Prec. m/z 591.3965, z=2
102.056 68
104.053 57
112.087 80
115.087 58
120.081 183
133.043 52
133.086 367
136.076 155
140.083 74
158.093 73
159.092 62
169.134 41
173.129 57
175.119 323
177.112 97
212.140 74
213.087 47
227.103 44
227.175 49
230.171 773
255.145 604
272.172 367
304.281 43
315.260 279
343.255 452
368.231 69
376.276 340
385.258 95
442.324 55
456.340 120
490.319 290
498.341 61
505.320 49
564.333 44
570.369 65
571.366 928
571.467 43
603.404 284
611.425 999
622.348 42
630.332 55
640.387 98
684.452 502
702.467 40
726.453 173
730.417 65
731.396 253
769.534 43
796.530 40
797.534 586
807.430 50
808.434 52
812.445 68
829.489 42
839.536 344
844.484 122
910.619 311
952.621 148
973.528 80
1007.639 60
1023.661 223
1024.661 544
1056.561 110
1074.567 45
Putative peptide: [TMT6plex]-IIDLIIPR, very high, 99%
Modified residues: a TMT 6/10/11-plex tag on the N-terminus | Formula: C53[13C]4H101N12[15N]O13 | Mass error: +3.2 ppm | Matched intensity: 60% | Bonds covered: 7 of 7 | Protein match: Delta-1-pyrroline-5-carboxylate synthase (Aldh18a1, A0A8I6AAN3) | Taxon: Rattus norvegicus | Neutral mass: 1180.778 Da | Order not shown by the fragments: none
Fragment assignments: 112.09 = R-NH3 immonium | 158.09 = y1-NH3 | 175.12 = y1 | 227.18 = internal LI | 230.17 = cleaved tag | 255.15 = y2-NH3 | 272.17 = y2 | 315.26 = a1 | 343.26 = b1 | 368.23 = y3-NH3 | 385.26 = y3 | 456.34 = b2 | 498.34 = y4 | 571.37 = b3 | 611.43 = y5 | 684.45 = b4 | 726.45 = y6 | 797.53 = b5 | 839.54 = y7 | 910.62 = b6

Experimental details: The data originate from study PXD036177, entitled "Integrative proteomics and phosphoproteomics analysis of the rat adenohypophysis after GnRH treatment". Species: Rattus norvegicus. Conditions of this sample: material: adenohypophysis; multiplexed conditions: negative control and GnRH (gonadorelin) treated. Protein cleavage by trypsin. Measured on Q Exactive HF (HCD).